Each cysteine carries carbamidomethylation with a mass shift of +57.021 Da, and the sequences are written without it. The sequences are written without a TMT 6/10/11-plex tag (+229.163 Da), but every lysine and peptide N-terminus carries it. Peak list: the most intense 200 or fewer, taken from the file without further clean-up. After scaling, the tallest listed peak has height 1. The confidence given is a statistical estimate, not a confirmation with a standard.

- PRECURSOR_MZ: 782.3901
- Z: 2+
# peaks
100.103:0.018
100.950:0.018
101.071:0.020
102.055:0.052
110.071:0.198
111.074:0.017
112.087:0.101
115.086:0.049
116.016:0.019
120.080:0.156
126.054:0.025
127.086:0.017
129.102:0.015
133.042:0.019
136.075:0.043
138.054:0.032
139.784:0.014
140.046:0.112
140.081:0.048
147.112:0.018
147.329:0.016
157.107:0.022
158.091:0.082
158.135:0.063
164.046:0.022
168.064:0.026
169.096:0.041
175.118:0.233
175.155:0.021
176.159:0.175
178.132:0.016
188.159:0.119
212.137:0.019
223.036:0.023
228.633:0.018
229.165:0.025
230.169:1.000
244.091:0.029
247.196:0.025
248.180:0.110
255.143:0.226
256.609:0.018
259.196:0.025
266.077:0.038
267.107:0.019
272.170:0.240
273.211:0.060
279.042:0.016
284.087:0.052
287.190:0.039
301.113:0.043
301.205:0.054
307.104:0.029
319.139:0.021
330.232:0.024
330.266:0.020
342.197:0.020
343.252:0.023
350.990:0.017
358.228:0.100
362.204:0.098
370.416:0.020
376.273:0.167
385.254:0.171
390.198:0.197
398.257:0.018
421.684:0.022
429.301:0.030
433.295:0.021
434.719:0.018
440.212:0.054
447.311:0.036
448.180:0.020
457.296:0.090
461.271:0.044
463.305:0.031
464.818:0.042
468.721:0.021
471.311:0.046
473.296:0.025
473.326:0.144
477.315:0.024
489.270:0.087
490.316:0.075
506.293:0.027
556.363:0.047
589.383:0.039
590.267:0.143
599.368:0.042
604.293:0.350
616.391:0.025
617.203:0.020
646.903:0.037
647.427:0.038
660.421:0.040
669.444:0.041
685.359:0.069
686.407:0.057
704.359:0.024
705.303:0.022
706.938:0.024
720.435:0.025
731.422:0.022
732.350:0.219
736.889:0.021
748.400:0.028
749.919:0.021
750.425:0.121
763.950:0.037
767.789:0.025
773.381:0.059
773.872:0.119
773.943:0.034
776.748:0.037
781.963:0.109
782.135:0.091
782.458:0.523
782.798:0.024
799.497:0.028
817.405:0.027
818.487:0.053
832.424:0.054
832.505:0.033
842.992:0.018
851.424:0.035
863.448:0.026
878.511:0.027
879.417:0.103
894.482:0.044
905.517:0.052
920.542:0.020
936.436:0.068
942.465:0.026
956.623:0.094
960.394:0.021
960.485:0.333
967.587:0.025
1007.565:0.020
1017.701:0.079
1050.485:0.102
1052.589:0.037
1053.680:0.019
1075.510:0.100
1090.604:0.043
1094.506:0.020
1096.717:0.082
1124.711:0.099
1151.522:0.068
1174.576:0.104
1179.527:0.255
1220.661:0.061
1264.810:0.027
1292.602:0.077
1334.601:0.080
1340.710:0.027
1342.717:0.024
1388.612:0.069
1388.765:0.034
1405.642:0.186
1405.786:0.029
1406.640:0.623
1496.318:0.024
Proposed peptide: CVDQFGNEIPR (0.99)
PTMs: only the fixed ones | Calculated mass: 1562.7714 Da | Mass error: -3.7 ppm | Explained intensity: 43% | Backbone bonds with an ion: 10 of 10 | Protein: Thyroglobulin type-1 domain-containing protein (NEMVEDRAFT_v1g107566, A7S7C0) | Location: 114-124 | Cleavage: one end was not made by the enzyme | Residues the ladder does not order: none
Fragment matches: y1 175.12; y2 272.17; y3 385.25; y6 685.36; y7 832.42; y8 960.49; y9 1075.51; y10 1174.58; b1 390.20; b2 489.27; b3 604.29; b4 732.35; b5 879.42; b6 936.44; b7 1050.49; b8 1179.53; b9 1292.60; y1-H2O 157.11; y1-NH3 158.09; y2-NH3 255.14; y8-H2O 942.47; a1 362.20; a2 461.27; a4 704.36; a5 851.42; a8 1151.52; precursor-H2O++ 773.38; precursor-NH3++ 773.87; int. GNE 301.11; int. FGN 319.14; int. DQFG 448.18; imm. Q 101.07; imm. E 102.06; imm. R-NH3 112.09; imm. F 120.08; imm. C(cam) 133.04; whole tag 230.17

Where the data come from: The origin of the sample is Nematostella vectensis. Protease for the digest: trypsin. Recorded on Q Exactive.